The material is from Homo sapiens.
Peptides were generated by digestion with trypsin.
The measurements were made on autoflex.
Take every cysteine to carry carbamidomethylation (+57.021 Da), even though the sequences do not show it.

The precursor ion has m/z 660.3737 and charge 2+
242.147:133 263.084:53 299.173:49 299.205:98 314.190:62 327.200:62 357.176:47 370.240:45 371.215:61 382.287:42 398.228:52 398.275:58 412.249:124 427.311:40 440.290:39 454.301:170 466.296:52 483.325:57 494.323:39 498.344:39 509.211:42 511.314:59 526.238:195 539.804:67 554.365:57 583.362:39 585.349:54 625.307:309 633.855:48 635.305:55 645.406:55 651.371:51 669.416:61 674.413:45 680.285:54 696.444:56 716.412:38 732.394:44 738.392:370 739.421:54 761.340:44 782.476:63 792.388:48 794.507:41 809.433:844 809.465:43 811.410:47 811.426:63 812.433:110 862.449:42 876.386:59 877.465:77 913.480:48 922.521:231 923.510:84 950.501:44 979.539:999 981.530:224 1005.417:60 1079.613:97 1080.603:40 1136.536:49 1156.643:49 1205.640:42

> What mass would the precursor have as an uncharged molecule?
1318.733 Da [(m/z − 1.00728) × 2].

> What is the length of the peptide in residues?
13 amino acid residues.

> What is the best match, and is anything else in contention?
{"GLAVGIALVMYGR": "99%"}

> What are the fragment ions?
242.147 b3; 483.325 a6; 509.211 y4-NH3; 511.314 b6; 526.238 y4; 539.804 y10^2; 625.307 y5; 651.371 p-H2O^2; 738.392 y6; 792.388 y7-NH3; 794.507 b9; 809.433 y7; 922.521 y8; 979.539 y9